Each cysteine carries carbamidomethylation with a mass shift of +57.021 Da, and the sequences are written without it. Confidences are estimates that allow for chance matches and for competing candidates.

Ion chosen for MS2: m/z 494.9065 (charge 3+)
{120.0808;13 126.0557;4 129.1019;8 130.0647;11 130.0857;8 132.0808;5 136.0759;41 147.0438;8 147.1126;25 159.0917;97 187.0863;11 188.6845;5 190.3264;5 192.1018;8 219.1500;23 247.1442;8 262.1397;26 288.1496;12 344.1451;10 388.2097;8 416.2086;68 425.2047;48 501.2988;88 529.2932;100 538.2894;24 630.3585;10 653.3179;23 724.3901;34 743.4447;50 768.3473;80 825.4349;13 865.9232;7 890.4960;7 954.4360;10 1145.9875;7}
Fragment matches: 147.1126 = y1 +K; 262.1397 = y2 +D; 425.2047 = y3 +Y; 538.2894 = y4 +I; 653.3179 = y5 +D; 768.3473 = y6 +D; 288.1496 = b2 +RM; 416.2086 = b3 +Q; 529.2932 = b4 +L; 129.1019 = y1-H2O; 130.0857 = y1-NH3; 388.2097 = a3; 501.2988 = a4; 344.1451 = internal DDI; 136.0759 = imm(Y); 159.0917 = imm(W)
Ranking:
- RMQLWDDIYDK: 0.99
Modifications: none
Precursor mass error: +0.2 ppm
Cleavages seen: 9 of 10
Protein match: Carboxylic ester hydrolase (LOC113492795, A0A7E5VDE6)
Protein positions: 527-537
Precursor neutral mass: 1481.698 Da

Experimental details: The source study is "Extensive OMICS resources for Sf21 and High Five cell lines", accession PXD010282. Species listed for the study: Spodoptera frugiperda and Trichoplusia ni. The sample: strain: High Five; material: cells; extract: tryptic peptides, high pH reversed-phase prefractionated; method: MaxQuant Andromeda peak list, HCD FTMS. The proteins had been digested by trypsin. Note that fragments of known charge are reported as if singly charged.